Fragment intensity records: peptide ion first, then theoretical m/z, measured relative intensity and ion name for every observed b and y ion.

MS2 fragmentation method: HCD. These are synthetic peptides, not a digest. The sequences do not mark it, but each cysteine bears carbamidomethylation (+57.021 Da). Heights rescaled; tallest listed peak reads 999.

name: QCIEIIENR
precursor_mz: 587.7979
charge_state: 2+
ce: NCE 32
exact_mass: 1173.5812
masses: [175.12,266.15,289.10,289.16,322.69,387.21,402.18,418.20,523.77,531.22,531.29,644.31,644.37,757.39,773.42,886.50,1000.48,1046.53]
heights: [312,96,338,429,13,2,74,497,4,52,955,10,802,25,999,825,16,118]
assignment: ["y1","y4^2+","b2","y2","y5^2+","y6^2+","b3","y3","y8^2+","b4","y4","b5","y5","b6","y6","y7","b8","y8"]

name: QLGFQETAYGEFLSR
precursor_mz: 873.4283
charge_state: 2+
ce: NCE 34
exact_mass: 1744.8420
masses: [175.12,242.15,262.15,299.17,375.24,446.24,522.30,574.30,651.35,708.37,871.43,942.47,1043.52,1172.56,1300.62,1447.69,1504.71]
heights: [440,391,163,240,115,143,365,24,110,699,689,703,999,955,598,208,869]
assignment: ["y1","b2","y2","b3","y3","b4","y4","b5","y5","y6","y7","y8","y9","y10","y11","y12","y13"]

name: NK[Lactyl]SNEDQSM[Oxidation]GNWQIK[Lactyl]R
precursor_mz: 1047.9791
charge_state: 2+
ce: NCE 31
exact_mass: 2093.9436
masses: [175.12,315.17,375.24,402.20,488.32,604.30,616.38,645.28,668.33,790.36,802.46,888.37,890.90,916.50,973.52,1120.56,1207.59,1293.50,1335.65,1450.67]
heights: [776,941,999,245,669,60,432,748,185,144,35,77,209,719,195,652,172,147,274,563]
assignment: ["y1","b2","y2","b3","y3","y9^2+","y4","b5","y10^2+","y12^2+","y5","b7","y14^2+","y6","y7","y8","y9","b11","y10","y11"]

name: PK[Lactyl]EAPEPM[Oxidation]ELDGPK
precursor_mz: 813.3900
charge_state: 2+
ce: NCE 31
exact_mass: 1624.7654
masses: [147.11,244.17,298.18,301.19,411.21,416.21,427.22,498.26,529.30,595.31,658.34,724.35,805.38,821.40,902.43,1031.47,1097.48,1128.52,1199.56,1328.60]
heights: [69,65,999,382,34,94,688,529,127,24,13,39,58,9,129,5,8,101,50,36]
assignment: ["y1","y2","b2","y3","b7^2+","y4","b3","b4","y5","b5","y6","b6","y7","b7","y8","y9","b9","y10","y11","y12"]

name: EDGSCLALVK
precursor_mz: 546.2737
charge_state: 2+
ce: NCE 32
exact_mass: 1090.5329
masses: [147.11,245.08,246.18,272.20,302.10,352.21,359.27,395.73,424.24,430.30,481.75,543.39,549.16,662.24,703.42,733.28,790.45,847.47,962.50]
heights: [999,181,569,3,32,154,346,70,24,595,6,480,3,2,526,23,113,365,100]
assignment: ["y1","b2","y2","y5^2+","b3","y6^2+","y3","y7^2+","y8^2+","y4","y9^2+","y5","b5","b6","y6","b7","y7","y8","y9"]